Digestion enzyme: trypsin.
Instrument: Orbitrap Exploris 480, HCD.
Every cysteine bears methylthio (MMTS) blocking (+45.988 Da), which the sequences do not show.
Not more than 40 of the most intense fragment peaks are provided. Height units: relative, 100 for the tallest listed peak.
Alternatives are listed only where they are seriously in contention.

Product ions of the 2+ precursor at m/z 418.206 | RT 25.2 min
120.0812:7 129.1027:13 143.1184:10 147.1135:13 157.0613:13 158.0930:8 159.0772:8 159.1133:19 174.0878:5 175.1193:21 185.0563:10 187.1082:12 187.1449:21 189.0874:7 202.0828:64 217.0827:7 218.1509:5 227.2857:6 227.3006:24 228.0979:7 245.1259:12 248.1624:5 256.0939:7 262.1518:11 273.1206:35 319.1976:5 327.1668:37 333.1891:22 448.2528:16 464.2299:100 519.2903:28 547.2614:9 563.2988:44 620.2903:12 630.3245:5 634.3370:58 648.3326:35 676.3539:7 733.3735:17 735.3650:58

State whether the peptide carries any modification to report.
No, nothing to report.

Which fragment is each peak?
464.2299: y4
202.0828: b2
634.3370: y6
563.2988: y5
273.1206: b3
333.1891: y3
175.1193: y1
245.1259: a3
262.1518: y2
185.0563: b2-NH3
159.0772: int(AS)
158.0930: y1-NH3
256.0939: b3-NH3
174.0878: a2

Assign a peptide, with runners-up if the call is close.
SNAVMASR - 0.90

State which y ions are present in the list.
y1, y2, y3, y4, y5 and y6.

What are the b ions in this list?
b2 and b3.

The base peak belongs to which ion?
The peak at m/z 464.2299 is assigned to y4, which represents the last 4 residues (MASR), charge 1+.